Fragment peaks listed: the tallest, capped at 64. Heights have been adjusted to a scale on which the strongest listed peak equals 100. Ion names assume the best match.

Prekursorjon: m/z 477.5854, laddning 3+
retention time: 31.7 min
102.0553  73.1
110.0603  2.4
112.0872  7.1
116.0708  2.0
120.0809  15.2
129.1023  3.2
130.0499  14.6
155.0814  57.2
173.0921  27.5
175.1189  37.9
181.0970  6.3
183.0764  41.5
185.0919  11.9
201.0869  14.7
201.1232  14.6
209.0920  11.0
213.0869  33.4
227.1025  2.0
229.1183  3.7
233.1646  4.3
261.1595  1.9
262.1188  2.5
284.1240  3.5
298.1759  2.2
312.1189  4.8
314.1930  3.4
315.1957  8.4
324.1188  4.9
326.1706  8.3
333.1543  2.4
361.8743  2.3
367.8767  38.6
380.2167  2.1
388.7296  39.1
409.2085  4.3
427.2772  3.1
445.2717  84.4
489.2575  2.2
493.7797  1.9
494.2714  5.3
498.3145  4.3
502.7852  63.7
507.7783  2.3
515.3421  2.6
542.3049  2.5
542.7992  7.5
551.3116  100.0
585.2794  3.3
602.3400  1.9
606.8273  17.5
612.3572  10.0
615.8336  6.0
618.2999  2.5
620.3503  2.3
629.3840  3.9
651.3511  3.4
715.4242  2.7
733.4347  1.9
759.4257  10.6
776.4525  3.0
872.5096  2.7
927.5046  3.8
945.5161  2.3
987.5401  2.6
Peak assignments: 551.3116: y9(2+); 445.2717: y7(2+); 102.0553: a1; 502.7852: y8(2+); 183.0764: b2-H2O; 388.7296: y6(2+); 367.8767: y9(3+); 175.1189: y1; 213.0869: internal PD; 173.0921: a2; 606.8273: y10-H2O(2+); 120.0809: Imm-F; 201.0869: b2; 201.1232: internal DI-CO; 185.0919: internal PD-CO; 209.0920: internal EP-H2O; 759.4257: y6-NH3; 612.3572: y5-NH3; 315.1957: y5(2+); 326.1706: internal PDI; 542.7992: y9-NH3(2+); 112.0872: Imm-R-NH3; 615.8336: y10(2+); 494.2714: y8-NH3(2+); 312.1189: b3-H2O; 233.1646: internal IF-CO; 498.3145: y4-NH3; 629.3840: y5; 229.1183: internal DI; 651.3511: y11(2+); 314.1930: y2-NH3; 427.2772: y3-NH3; 776.4525: y6; 872.5096: y7-NH3; 515.3421: y4; 987.5401: y8-NH3; 542.3049: y9-H2O(2+); 262.1188: internal FN; 333.1543: internal FNA; 380.2167: y6-NH3(2+); 227.1025: internal EP; 261.1595: internal IF; 493.7797: y8-H2O(2+)
Sequences that fit:
#1 EAEPDIFNAIRR (secure, 99%)
PTMs: none
Mass error: +2.1 ppm
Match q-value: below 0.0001
Protein: Phosphoenolpyruvate carboxykinase (ATP) (pckA, B6EGP7)
Residues: 295-306
Stretches of unproven order: A9-R11

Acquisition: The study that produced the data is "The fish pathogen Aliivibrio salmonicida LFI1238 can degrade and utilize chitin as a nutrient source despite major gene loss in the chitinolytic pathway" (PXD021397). Organism(s): Aliivibrio salmonicida LFI1238. Experimental condition: strain: LFI1238; medium: minimal medium with 1% beta-chitin as sole carbon source; time: mid-exponential phase. Protein digestion was performed with trypsin. Recorded with HCD fragmentation (instrument: Q Exactive).